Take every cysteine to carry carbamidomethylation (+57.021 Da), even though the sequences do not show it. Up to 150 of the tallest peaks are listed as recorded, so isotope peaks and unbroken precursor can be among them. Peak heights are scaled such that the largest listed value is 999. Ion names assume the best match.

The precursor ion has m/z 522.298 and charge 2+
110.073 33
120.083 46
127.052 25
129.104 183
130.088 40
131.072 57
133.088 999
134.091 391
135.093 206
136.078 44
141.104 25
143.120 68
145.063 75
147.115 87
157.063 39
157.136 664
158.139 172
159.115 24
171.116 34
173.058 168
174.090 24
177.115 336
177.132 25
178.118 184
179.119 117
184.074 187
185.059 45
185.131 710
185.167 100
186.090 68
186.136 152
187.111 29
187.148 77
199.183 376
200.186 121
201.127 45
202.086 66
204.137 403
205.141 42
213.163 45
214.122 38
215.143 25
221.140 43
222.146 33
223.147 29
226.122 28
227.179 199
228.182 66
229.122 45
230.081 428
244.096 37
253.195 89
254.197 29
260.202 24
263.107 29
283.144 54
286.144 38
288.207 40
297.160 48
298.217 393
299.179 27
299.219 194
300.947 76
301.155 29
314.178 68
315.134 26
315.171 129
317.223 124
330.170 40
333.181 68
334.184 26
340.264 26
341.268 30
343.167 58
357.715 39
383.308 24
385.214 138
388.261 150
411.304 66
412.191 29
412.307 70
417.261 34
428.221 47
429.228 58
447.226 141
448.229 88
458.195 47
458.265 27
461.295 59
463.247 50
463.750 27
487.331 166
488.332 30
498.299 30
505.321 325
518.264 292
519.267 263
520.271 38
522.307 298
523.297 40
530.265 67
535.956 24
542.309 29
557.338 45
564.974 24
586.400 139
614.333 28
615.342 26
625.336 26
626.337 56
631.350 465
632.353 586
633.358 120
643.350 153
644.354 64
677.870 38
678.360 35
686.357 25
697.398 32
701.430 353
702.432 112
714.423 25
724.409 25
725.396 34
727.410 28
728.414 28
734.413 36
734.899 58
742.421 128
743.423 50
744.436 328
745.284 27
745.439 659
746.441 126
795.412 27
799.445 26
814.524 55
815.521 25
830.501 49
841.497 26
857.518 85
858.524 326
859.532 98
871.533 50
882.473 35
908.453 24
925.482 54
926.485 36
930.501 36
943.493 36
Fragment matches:
m/z 129.104: y1-H2O
m/z 130.088: y1-NH3
m/z 145.063: a2
m/z 147.115: y1
m/z 173.058: b2
m/z 187.111: y2-NH3
m/z 202.086: a3
m/z 204.137: y2
m/z 205.141: y2 isotope
m/z 230.081: b3
m/z 315.171: a4
m/z 317.223: y3
m/z 343.167: b4
m/z 388.261: y4
m/z 458.195: b5
m/z 487.331: y5
m/z 488.332: y5 isotope
m/z 586.400: y6
m/z 701.430: y7
m/z 702.432: y7 isotope
m/z 871.533: y9
Plausible peptides:
- DGGLDVVAIGK [99%]
Molecular formula: C45H78N12O16 | Explained intensity: 17% | Bond coverage: 9 of 10 | Protein: Phosphopentomutase (deoB, A0A1D2KBN2) | Protein positions: 232-242 | Species: Brochothrix thermosphacta | Observed mass: 1042.581 Da | Order not fixed by the main ion series: D1-G2

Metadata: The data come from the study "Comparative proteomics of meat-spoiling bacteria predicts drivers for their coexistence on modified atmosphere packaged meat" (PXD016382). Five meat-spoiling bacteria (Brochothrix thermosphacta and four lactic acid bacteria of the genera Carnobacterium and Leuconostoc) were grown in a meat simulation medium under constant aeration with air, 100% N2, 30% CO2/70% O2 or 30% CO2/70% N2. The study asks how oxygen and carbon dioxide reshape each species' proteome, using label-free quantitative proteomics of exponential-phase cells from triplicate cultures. Sample details: material: bacterial cells; medium: meat simulation medium; time: exponential growth phase. The protein sample was treated with trypsin for digestion. Peptides were fragmented with HCD and the spectra were recorded on Q Exactive HF-X.